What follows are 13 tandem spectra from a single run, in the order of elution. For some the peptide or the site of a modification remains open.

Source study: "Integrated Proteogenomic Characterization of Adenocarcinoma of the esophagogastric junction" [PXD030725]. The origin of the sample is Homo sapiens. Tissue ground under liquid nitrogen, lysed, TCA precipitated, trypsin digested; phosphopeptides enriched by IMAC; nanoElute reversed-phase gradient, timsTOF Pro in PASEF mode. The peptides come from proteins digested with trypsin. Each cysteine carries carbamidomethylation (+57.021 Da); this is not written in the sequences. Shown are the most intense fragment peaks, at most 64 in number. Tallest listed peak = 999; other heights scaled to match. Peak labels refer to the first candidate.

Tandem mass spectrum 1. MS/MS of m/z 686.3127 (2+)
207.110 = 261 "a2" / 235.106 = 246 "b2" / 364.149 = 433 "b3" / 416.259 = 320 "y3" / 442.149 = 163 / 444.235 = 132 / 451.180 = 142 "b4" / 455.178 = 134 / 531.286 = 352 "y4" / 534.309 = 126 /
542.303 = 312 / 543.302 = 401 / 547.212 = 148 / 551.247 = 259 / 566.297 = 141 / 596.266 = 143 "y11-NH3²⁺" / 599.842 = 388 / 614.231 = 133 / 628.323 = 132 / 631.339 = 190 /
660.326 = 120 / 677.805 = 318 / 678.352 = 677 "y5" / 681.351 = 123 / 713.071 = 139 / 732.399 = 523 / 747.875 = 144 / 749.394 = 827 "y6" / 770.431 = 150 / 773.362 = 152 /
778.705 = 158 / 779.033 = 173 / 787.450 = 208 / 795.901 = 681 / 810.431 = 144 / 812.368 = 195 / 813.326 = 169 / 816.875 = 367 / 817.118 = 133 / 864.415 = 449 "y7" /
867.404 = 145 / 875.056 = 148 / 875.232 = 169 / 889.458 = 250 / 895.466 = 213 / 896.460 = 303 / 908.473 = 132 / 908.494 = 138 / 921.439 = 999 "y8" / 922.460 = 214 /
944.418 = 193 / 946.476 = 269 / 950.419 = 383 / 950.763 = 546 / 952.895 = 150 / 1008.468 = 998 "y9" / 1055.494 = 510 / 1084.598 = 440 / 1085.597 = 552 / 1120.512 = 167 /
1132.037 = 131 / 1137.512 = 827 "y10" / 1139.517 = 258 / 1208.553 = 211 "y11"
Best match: YAESGDAFDIQR (99%)
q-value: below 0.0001 | Source protein: Thromboxane-A synthase (TBXAS1, P24557) | Organism: Homo sapiens | Observed mass: 1370.611 Da

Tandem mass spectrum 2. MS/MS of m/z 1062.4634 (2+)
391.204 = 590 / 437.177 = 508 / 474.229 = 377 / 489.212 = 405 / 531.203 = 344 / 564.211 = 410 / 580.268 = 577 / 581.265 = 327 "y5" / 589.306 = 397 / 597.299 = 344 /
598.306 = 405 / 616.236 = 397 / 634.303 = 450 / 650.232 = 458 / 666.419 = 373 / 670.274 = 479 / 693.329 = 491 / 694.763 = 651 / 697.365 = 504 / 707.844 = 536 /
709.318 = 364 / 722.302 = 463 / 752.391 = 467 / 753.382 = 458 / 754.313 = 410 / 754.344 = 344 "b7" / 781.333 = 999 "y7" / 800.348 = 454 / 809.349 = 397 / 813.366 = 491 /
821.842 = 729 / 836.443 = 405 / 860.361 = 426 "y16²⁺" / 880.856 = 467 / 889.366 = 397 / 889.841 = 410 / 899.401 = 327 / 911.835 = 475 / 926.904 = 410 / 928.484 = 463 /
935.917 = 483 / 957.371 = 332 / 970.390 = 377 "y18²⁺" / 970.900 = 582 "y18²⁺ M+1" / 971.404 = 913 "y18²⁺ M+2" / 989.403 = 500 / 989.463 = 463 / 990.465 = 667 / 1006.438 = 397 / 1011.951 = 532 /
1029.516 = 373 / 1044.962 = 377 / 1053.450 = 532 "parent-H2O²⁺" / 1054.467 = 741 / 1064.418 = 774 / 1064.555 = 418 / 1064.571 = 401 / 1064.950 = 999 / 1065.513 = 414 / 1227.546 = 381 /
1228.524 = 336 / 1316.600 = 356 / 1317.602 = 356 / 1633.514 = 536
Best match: LAYGGYEGSPQGYAEASM[Oxidation]EK (90%)
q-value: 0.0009 | Source protein: Tensin-2 (TNS2, Q63HR2) | Organism: Homo sapiens | Observed mass: 2122.912 Da

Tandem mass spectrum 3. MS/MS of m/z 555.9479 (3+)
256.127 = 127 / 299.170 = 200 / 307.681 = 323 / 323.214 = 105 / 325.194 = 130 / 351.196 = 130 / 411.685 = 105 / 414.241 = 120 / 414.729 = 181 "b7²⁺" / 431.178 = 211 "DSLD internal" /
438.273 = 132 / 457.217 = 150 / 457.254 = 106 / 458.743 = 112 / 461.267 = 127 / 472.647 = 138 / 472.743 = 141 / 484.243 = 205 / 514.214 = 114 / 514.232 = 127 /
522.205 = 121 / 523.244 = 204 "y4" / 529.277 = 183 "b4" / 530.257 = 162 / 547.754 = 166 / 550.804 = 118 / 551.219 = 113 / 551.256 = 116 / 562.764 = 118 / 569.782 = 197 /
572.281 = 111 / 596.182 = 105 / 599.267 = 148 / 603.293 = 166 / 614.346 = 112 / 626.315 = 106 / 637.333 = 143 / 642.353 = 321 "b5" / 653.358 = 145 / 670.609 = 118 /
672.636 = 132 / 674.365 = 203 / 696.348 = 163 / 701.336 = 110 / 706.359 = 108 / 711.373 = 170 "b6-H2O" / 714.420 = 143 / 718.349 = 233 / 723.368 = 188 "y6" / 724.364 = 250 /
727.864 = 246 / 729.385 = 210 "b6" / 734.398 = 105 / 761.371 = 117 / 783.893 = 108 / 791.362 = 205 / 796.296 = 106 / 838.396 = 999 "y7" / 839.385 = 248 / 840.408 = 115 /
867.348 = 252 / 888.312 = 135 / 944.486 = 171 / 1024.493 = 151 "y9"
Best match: RKDEISVDSLDFNK (90%)
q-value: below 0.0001 | Source protein: Serine/threonine-protein phosphatase 2A 55 kDa regulatory subunit B delta isoform (PPP2R2D, Q66LE6) | Organism: Homo sapiens | Observed mass: 1664.822 Da

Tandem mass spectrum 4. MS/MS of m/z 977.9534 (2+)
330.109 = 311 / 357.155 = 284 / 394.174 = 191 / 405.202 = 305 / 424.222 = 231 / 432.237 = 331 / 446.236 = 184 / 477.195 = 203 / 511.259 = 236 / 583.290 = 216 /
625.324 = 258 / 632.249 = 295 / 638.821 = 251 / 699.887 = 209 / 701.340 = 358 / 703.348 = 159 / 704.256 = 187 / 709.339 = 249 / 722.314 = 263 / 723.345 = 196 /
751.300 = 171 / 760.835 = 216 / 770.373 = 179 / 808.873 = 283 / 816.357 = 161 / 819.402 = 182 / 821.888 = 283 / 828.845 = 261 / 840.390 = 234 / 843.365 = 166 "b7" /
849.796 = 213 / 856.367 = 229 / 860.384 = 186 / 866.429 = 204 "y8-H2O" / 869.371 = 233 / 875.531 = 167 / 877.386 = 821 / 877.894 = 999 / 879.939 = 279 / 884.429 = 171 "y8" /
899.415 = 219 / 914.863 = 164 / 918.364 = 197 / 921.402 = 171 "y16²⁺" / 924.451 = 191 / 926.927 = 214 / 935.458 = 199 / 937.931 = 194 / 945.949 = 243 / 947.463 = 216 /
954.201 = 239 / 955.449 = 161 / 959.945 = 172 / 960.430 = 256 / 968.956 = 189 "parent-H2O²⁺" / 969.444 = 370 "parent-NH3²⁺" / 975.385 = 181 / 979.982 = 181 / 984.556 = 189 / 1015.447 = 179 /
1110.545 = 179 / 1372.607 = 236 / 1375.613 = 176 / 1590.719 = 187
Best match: LYQAM[Oxidation]GYEVDTSSAIYK (60%)
Observed mass: 1953.892 Da

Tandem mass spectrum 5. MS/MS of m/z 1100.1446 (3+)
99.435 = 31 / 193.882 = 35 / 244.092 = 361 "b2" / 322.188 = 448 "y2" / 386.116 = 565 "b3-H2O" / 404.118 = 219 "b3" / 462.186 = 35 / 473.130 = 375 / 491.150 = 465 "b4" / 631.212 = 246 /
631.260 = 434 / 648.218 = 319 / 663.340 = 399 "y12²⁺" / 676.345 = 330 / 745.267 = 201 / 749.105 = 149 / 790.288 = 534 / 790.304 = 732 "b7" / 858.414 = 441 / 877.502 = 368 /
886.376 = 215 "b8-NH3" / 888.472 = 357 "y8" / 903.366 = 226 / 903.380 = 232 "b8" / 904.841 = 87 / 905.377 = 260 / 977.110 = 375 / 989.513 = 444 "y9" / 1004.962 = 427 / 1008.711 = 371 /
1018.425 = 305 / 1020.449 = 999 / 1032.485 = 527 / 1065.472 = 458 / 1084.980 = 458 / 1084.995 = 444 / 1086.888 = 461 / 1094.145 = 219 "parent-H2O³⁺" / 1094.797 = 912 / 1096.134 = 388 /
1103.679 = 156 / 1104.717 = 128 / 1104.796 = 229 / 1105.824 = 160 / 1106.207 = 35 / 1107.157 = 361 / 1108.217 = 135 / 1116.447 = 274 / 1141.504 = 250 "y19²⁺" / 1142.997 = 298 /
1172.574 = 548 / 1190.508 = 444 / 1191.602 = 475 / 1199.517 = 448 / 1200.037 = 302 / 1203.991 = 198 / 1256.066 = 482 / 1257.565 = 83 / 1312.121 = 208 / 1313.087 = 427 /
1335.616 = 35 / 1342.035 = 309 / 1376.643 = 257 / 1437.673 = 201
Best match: NECSGEILNNCCVMEYHQATGTLSAHFR (90%)
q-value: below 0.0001 | Source protein: Signal transducer and activator of transcription 5A (STAT5A, P42229) | Organism: Homo sapiens | Observed mass: 3297.412 Da

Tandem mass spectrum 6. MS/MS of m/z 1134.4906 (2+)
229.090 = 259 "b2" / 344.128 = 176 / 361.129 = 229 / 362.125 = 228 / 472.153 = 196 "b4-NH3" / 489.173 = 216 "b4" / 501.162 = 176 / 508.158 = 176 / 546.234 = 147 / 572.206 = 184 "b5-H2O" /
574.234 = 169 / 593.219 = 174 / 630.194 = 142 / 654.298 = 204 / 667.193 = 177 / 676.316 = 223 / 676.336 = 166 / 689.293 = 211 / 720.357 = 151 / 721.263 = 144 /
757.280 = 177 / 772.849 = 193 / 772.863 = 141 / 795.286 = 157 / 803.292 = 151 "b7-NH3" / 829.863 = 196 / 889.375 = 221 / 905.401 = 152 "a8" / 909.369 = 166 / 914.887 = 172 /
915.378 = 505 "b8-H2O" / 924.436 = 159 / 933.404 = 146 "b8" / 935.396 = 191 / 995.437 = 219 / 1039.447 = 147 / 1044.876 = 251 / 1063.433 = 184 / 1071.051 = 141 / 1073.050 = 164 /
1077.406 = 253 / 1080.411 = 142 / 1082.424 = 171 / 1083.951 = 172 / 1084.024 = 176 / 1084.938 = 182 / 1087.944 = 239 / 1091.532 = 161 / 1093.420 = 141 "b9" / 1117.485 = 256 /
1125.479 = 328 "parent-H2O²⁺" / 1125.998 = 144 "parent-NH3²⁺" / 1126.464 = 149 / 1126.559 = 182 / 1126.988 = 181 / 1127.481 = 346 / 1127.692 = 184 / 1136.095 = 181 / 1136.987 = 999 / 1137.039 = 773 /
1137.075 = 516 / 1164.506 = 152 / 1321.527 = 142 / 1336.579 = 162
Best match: NNMETETLCSDEDAQELLR (60%)
Observed mass: 2266.967 Da

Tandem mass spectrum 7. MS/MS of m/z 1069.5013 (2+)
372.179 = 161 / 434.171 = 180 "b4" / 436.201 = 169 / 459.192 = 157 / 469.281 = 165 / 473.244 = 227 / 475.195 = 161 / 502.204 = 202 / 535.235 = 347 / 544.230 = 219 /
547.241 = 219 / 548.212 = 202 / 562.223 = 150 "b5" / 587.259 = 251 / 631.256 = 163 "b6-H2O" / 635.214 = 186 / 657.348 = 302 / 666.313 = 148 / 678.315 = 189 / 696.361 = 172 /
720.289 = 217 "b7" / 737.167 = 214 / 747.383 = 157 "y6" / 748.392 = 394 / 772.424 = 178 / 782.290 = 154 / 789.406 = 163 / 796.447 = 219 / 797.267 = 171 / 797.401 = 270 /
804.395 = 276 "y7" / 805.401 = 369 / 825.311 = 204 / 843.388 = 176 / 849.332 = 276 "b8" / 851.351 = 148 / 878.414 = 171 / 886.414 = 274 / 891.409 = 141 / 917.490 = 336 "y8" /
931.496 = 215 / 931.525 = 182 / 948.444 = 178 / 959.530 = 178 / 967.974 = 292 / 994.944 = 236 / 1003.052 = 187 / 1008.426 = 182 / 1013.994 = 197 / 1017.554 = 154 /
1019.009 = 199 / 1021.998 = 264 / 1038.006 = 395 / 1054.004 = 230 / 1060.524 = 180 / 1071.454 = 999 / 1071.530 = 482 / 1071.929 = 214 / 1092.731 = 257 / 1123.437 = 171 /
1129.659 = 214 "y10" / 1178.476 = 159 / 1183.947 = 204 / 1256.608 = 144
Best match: GM[Oxidation]QTQSAECLVIGQIACQK (90%)
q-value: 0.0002 | Source protein: Selenocysteine-specific elongation factor (EEFSEC, P57772) | Organism: Homo sapiens | Observed mass: 2136.988 Da

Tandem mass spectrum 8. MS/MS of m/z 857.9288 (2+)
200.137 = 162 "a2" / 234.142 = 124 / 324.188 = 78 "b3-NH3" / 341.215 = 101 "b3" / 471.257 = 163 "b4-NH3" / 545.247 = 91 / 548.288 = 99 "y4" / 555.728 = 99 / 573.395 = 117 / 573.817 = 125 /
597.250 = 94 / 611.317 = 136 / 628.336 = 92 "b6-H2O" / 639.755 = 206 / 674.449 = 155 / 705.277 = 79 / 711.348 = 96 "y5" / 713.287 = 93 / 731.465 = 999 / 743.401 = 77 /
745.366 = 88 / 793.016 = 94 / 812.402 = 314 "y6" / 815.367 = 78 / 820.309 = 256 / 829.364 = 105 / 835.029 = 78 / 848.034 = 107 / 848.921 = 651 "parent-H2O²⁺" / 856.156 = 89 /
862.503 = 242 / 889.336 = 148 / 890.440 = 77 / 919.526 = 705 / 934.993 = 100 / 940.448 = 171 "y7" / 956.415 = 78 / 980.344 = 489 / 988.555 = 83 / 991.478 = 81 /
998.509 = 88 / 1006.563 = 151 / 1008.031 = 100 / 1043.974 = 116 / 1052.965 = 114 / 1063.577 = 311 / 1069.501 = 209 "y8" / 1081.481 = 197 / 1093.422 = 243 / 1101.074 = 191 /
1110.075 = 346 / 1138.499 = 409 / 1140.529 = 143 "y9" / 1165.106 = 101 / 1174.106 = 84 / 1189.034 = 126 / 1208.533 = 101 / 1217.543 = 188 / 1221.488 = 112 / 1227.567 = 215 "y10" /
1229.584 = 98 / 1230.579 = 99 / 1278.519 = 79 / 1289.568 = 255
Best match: QVIFSAEQTYELMR (99%)
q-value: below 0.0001 | Source protein: Nuclear pore complex protein Nup85 (NUP85, Q9BW27) | Organism: Homo sapiens | Observed mass: 1713.843 Da

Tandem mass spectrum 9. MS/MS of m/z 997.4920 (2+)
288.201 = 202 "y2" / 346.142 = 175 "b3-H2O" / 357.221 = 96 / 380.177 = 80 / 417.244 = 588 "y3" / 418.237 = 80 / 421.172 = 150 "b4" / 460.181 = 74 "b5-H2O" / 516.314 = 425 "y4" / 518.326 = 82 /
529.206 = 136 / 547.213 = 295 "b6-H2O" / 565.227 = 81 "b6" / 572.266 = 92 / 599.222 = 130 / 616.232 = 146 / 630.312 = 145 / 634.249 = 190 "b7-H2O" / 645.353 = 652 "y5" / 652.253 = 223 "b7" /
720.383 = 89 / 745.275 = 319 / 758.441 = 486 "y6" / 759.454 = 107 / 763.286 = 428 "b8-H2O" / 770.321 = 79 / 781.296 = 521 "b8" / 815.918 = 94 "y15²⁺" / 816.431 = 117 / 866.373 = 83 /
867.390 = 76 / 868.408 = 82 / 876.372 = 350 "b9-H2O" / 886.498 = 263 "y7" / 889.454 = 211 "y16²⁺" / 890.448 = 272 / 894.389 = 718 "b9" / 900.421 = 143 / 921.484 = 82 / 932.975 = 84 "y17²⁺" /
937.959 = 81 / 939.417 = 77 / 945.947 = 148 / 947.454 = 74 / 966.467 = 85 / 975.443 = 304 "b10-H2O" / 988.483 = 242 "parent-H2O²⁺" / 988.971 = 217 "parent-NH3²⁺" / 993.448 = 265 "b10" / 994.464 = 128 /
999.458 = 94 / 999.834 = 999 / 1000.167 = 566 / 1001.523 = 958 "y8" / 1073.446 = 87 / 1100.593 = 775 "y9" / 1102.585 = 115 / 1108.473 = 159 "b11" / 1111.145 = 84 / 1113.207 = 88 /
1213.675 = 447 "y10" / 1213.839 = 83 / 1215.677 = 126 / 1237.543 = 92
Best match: ESFGGSSEIVDQLEVEIR (99%)
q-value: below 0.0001 | Source protein: Olfactomedin-4 (OLFM4, Q6UX06) | Organism: Homo sapiens | Observed mass: 1992.969 Da

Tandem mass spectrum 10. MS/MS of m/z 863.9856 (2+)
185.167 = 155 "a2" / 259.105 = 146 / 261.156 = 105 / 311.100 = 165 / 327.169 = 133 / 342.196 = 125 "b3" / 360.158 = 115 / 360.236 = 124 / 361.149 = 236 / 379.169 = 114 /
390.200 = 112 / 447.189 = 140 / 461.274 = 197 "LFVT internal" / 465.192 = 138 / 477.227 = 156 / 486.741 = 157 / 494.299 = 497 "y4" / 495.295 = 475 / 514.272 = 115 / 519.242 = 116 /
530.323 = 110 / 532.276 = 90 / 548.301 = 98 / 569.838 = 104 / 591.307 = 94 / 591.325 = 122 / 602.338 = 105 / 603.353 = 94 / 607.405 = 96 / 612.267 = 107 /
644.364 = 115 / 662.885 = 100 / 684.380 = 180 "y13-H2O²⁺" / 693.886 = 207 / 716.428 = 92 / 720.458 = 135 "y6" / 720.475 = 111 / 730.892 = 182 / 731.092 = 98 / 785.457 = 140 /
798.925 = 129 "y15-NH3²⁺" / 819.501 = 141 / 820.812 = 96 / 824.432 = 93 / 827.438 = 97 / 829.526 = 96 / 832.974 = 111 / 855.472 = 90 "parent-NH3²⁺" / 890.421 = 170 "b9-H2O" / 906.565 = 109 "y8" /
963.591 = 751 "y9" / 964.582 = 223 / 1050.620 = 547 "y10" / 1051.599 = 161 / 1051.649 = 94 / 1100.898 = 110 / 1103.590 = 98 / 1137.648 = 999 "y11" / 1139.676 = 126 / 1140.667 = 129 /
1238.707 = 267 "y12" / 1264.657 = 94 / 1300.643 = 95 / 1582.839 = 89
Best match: LVEFTSSGSVLLFVTK (99%)
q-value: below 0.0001 | Source protein: ATP-dependent RNA helicase DDX42 (DDX42, Q86XP3) | Organism: Homo sapiens | Observed mass: 1725.957 Da

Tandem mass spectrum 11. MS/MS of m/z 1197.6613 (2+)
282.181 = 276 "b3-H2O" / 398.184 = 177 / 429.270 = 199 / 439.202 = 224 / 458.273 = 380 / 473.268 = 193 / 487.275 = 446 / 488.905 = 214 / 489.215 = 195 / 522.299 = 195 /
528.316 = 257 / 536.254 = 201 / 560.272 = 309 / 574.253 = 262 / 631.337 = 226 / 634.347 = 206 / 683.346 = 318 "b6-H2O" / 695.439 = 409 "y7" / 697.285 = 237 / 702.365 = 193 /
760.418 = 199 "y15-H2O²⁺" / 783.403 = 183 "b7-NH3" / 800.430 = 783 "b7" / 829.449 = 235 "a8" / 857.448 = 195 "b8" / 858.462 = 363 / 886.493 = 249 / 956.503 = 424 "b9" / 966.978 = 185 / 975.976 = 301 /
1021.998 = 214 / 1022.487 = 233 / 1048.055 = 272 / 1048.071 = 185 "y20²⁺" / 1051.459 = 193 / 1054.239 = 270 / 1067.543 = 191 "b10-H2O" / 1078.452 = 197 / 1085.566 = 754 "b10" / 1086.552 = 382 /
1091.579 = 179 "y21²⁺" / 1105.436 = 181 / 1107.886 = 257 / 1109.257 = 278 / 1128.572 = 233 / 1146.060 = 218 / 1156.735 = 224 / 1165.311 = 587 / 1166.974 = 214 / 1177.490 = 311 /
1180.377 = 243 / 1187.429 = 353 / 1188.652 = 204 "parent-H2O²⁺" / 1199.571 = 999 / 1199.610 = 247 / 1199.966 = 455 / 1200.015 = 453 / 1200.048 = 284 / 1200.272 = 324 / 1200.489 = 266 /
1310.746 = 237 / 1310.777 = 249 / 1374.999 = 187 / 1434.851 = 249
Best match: IVSWSQVGVEPSIM[Oxidation]GIGPIPAIK (90%)
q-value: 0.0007 | Source protein: Acetyl-CoA acetyltransferase, cytosolic (ACAT2, Q9BWD1) | Organism: Homo sapiens | Observed mass: 2393.308 Da

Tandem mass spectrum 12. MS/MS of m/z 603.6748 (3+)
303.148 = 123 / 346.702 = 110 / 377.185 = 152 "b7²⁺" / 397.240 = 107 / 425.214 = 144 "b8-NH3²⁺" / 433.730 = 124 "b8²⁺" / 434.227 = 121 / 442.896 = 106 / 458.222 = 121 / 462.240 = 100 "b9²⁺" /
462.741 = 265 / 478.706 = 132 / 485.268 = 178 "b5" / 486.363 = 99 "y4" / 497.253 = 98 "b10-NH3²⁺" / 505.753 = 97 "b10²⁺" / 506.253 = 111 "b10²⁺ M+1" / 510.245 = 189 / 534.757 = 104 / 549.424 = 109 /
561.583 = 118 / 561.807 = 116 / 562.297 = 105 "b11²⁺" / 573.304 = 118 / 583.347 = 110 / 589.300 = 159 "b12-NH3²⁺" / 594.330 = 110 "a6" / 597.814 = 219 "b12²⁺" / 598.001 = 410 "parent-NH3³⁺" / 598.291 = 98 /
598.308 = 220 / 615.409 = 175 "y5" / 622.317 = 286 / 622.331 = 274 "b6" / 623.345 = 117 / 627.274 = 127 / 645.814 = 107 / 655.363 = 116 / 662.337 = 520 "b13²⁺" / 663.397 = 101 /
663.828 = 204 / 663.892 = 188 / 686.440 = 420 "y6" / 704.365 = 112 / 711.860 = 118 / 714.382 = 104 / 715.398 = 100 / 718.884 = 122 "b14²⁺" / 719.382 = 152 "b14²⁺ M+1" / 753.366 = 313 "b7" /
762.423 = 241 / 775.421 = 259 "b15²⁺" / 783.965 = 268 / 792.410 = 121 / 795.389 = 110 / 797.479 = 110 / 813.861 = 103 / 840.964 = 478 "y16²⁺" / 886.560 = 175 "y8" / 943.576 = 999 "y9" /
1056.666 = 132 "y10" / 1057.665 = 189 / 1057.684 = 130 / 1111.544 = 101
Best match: KDGALHMIGSLAEILLK (99%)
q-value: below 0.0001 | Source protein: Importin-7 (IPO7, O95373) | Organism: Homo sapiens | Observed mass: 1808.003 Da

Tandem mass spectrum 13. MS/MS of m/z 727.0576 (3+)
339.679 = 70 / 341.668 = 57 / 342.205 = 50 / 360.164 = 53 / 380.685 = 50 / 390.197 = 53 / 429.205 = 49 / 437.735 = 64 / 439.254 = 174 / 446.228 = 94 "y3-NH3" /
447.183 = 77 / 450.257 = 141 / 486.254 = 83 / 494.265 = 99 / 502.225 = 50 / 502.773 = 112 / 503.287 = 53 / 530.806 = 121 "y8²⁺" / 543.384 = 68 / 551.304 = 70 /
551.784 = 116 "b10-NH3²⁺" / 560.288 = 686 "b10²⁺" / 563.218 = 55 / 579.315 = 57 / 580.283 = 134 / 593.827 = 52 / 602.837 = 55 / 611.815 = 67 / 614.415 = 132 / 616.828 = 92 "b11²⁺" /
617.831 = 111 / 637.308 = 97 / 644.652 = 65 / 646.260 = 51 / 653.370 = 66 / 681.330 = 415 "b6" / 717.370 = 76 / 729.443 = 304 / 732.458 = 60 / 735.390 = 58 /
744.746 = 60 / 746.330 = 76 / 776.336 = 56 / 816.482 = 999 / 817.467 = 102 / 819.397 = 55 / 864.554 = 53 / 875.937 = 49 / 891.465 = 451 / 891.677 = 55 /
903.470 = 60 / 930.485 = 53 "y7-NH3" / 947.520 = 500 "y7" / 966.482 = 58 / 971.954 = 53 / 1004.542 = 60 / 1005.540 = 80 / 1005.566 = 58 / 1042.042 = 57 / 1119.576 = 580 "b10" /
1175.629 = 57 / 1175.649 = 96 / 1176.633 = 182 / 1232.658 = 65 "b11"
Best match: LQSTNHPNNLLKELNKCR (60%)
Observed mass: 2178.151 Da